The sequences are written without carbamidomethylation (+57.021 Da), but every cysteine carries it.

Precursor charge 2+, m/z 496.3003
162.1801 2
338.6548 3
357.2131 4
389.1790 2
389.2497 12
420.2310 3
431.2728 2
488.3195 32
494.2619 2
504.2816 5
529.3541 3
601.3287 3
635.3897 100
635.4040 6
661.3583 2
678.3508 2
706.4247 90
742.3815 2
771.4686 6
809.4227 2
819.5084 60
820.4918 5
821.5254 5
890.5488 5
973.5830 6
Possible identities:
- TLAAFVLTR, good
- TALAFVLTR, speculative
PTMs: none | Chemical formula: C46H78N12O12 | Precursor error: -0.2 ppm | Share of listed intensity explained: 68% | Cleavages seen: 5 of 8 | Measured neutral mass: 990.586 Da | Specificity: one end was not made by the enzyme
Peak identities for the first candidate: 389.2497 (y3 +LTR), 488.3195 (y4 +V), 635.3897 (y5 +F), 706.4247 (y6 +A), 890.5488 (y8 +LA), 357.2131 (b4), 504.2816 (b5 +F)

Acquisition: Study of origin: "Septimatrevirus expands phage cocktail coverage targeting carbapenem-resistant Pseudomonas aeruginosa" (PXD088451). Proteins extracted in SDT buffer at 95°C, FASP digestion with trypsin, peptides extracted with formic acid/acetonitrile into PEG-preloaded vials; nanoLC (RSLC, 2-column, 108 min) DDA on timsTOF HT. Protein cleavage by trypsin. What were the spectra measured on? timsTOF HT.